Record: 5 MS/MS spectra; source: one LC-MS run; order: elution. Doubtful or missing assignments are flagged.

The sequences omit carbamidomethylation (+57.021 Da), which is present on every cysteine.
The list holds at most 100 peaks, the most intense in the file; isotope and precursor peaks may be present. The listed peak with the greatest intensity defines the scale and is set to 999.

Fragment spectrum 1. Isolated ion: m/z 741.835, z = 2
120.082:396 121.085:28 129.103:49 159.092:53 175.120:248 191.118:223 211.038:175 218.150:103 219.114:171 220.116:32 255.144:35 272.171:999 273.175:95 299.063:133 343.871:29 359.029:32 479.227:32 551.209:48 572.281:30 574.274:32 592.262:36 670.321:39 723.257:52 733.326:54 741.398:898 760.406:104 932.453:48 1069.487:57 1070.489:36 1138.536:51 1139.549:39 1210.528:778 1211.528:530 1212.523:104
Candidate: AVENDGDWNLTAR with a sodium ion in place of a proton (+21.982 Da) (unlocalised)
ID confidence: 0.40
Precursor neutral mass: 1481.655 Da
Fragment ions: 175.120 -> y1 | 760.406 -> y6 | 932.453 -> y8 | 592.262 -> y10 2+ | 551.209 -> b5 | 723.257 -> b7 | 733.326 -> precursor-NH3 2+ | 159.092 -> imm(W)

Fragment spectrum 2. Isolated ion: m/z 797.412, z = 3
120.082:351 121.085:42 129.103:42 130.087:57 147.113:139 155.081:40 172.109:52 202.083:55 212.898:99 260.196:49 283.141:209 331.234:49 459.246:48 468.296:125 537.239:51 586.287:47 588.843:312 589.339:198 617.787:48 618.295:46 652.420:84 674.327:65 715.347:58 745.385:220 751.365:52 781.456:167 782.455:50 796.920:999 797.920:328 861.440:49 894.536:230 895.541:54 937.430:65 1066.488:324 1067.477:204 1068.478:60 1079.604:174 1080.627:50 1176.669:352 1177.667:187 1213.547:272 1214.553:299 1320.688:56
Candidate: SNTPHTLGEEFPGQLEAIHALK via the M+1 peak
ID confidence: 0.99
Bonds covered: 14 of 21
Taxon: Brucella abortus
Precursor neutral mass: 2389.214 Da (M+1 peak)
Fragment ions: 147.113 -> y1 | 260.196 -> y2 | 331.234 -> y3 | 468.296 -> y4 | 652.420 -> y6 | 781.456 -> y7 | 894.536 -> y8 | 1079.604 -> y10 | 1176.669 -> y11 | 588.843 -> y11 2+ | 202.083 -> b2 | 537.239 -> b5 | 751.365 -> b7 | 937.430 -> b9 | 1066.488 -> b10 | 1213.547 -> b11 | 129.103 -> y1-H2O | 130.087 -> y1-NH3 | 155.081 -> int. PG | 283.141 -> int. PGQ | 120.082 -> imm(F) | 121.085 -> imm(F) isotope | 589.339 -> y11 2+ isotope | 782.455 -> y7 isotope | 895.541 -> y8 isotope | 1177.667 -> y11 isotope | 1214.553 -> b11 isotope

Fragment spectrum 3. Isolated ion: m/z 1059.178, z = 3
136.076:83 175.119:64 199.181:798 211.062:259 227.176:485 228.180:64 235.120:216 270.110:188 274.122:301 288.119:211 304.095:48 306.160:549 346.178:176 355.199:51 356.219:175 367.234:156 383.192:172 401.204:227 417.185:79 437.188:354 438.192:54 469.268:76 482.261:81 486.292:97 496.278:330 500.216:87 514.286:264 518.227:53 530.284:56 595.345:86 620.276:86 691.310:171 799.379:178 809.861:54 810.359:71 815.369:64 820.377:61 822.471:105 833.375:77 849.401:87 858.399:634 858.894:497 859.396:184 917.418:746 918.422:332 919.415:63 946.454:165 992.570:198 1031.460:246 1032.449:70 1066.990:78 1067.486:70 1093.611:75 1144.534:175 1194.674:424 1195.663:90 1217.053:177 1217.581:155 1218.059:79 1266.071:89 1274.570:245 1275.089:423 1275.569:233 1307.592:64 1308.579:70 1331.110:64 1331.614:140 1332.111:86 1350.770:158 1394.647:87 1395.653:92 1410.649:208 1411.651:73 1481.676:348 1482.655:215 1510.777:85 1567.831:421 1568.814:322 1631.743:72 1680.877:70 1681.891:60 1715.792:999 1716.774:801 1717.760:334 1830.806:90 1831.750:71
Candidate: LIESAIN[+0.9840]GMLTSLDPHSSYLNPEAAQDMR via the M+1 peak
ID confidence: 0.90
Bonds covered: 19 of 28
Taxon: Brucella abortus
Precursor neutral mass: 3174.512 Da (M+1 peak)
Fragment ions: 175.119 -> y1 | 306.160 -> y2 | 620.276 -> y5 | 691.310 -> y6 | 820.377 -> y7 | 917.418 -> y8 | 1031.460 -> y9 | 1144.534 -> y10 | 1307.592 -> y11 | 1394.647 -> y12 | 1481.676 -> y13 | 809.861 -> y14 2+ | 1715.792 -> y15 | 858.399 -> y15 2+ | 1830.806 -> y16 | 1217.053 -> y22 2+ | 1274.570 -> y23 2+ | 1331.110 -> y24 2+ | 227.176 -> b2 | 356.219 -> b3 | 514.286 -> b5 | 849.401 -> y15-H2O 2+ | 1266.071 -> y23-NH3 2+ | 496.278 -> b5-H2O | 199.181 -> a2 | 486.292 -> a5 | 235.120 -> int. PH | 270.110 -> int. ESA-H2O | 288.119 -> int. ESA | 304.095 -> int. N[+0.9840]GM | 346.178 -> int. MLT | 401.204 -> int. IESA | 136.076 -> imm(Y) | 228.180 -> b2 isotope | 810.359 -> y14 2+ isotope | 858.894 -> y15 2+ isotope | 859.396 -> y15 2+ 2nd isotope | 918.422 -> y8 isotope | 1331.614 -> y24 2+ isotope | 1332.111 -> y24 2+ 2nd isotope | 1395.653 -> y12 isotope

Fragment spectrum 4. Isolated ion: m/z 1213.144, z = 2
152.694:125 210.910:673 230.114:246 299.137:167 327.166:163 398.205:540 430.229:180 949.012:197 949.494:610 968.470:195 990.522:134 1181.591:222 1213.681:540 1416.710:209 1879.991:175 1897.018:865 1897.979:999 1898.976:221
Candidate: SAALSVPQGVVATYIHN[+0.9840]GVADGLGK
ID confidence: 0.35
Precursor neutral mass: 2424.273 Da
Fragment ions: 968.470 -> y10 | 1416.710 -> y14 | 1897.018 -> y19 | 949.012 -> y19 2+ | 230.114 -> b3 | 430.229 -> b5 | 1879.991 -> y19-NH3

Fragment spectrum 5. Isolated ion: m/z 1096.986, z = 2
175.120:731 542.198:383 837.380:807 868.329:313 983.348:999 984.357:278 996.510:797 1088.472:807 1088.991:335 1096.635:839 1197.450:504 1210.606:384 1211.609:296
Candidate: AWFDNPDDVDMTALYLER and a sodium ion in place of a proton (+21.982 Da), position not fixed by the fragments
ID confidence: 0.40
Precursor neutral mass: 2191.957 Da
Fragment ions: 175.120 -> y1 | 996.510 -> y8 | 1210.606 -> y10 | 542.198 -> b4 | 868.329 -> b7 | 983.348 -> b8 | 1197.450 -> b10 | 1088.472 -> precursor-NH3 2+ | 984.357 -> b8 isotope | 1211.609 -> y10 isotope

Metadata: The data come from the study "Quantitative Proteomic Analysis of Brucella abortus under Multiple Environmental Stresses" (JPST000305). Material from Brucella abortus was analysed. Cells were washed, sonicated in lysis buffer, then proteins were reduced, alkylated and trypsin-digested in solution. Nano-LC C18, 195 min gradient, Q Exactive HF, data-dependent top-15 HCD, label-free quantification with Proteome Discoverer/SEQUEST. Sample details: strain: 104-M; material: cells. Proteolytic enzyme: trypsin.